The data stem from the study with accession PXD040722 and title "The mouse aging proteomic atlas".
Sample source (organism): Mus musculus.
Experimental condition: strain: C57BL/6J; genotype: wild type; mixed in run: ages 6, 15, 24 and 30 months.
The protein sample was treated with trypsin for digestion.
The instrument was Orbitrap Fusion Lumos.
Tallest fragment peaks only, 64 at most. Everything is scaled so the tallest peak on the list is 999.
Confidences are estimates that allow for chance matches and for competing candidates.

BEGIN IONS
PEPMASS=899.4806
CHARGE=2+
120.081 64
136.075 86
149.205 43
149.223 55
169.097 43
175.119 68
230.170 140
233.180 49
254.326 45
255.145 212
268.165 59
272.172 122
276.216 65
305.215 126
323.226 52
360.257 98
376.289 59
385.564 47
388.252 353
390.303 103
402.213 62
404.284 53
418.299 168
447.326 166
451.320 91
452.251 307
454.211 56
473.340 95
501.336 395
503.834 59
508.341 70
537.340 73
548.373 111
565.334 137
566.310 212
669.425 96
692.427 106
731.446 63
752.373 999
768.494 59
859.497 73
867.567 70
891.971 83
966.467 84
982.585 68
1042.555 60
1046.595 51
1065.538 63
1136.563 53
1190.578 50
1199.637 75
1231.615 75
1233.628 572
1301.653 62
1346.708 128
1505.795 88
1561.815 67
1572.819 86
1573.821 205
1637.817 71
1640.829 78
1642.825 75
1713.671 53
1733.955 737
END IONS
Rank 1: [TMTpro]-M[Oxidation]IPAVVDGEFFPR [very high]
Formula: C77[13C]7H129N17[15N]2O22S; Theoretical neutral mass: 1796.9456 Da; Error: +0.6 ppm; Matched intensity: 49%; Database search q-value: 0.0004; Precursor neutral mass: 1796.947 Da
Fragment ions:
120.08 immonium F
175.12 y1+
255.15 y2-NH3+
268.17 int(PAV)
272.17 y2+
305.22 cleaved tag
402.21 y3-NH3+
452.25 b1+
501.34 b2-CH4SO+
537.34 a2+
565.33 b2+
566.31 y4+
669.43 b4-CH4SO+
752.37 y6+
768.49 b5-CH4SO+
867.57 b6-CH4SO+
966.47 y8+
982.59 b7-CH4SO+
1046.60 b7+
1065.54 y9+
1233.63 y11+
1346.71 y12+